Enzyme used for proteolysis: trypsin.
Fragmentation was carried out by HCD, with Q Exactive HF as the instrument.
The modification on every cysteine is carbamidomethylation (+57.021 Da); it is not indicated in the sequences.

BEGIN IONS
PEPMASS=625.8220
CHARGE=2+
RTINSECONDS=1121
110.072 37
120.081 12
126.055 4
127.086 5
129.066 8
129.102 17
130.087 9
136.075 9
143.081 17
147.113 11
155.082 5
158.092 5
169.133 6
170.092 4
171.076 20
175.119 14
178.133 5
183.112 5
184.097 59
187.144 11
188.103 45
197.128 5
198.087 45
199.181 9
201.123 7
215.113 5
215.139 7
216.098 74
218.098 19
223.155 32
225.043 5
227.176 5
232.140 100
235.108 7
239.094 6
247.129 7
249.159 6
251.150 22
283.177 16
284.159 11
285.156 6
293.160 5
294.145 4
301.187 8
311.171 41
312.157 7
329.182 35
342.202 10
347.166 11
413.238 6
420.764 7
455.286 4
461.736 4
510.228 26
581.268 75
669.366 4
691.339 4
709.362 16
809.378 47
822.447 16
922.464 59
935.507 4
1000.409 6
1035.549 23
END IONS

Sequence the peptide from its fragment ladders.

Precursor record: m/z 625.8220 | charge 2+ | neutral mass 1249.629 Da.

With water plus a proton (19.018) as the starting point, the y ladder from the C-terminus reads:
y1 175.119: +156.101 = R
y2 232.140: +57.021 = G
y3 347.166: +115.026 = D
y4 510.228: +163.062 = Y
y5 581.268: +71.040 = A
y ion 809.378: +228.110 = maybe D + L/I, or E + V, or M + P; order not shown
y ion 922.464: +113.086 = L/I
y ion 1035.549: +113.085 = L/I
Last y ion to whole peptide (MH+): 215.09 = maybe N + T, or Q + S; order not shown

In the b series, reading runs from the N-terminus and begins at a proton (1.007):
b2 216.098: +215.091 = maybe N + T, or Q + S; order not shown
b3 329.182: +113.084 = L/I

Putting the steps together: <gap 215.091>LL<gap 228.110>AYDGR. This is not a full sequence. Any L could be I.

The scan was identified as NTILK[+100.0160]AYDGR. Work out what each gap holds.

Gap 215.091 -> NT (215.091)
Gap 228.110 -> K[+100.0160] (228.111)
The peptide's calculated mass is 1249.630 Da.

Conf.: secure
Assigned peaks:
immonium Y: 136.075
y1-NH3: 158.092
y1: 175.119
int(TI-CO): 187.144
a2: 188.103
int(TI-H2O): 197.128
b2-H2O: 198.087
int(IL-CO): 199.181
y2-NH3: 215.113
int(TI): 215.139
b2: 216.098
int(IL): 227.176
y2: 232.140
int(AY): 235.108
a3: 301.187
b3-H2O: 311.171
b3-NH3: 312.157
b3: 329.182
int(LK[+100.0160]): 342.202
y3: 347.166
int(LK[+100.0160]A): 413.238
int(ILK[+100.0160]): 455.286
y7^2+: 461.736
y4: 510.228
y5: 581.268
y6: 809.378
y7: 922.464
y8: 1035.549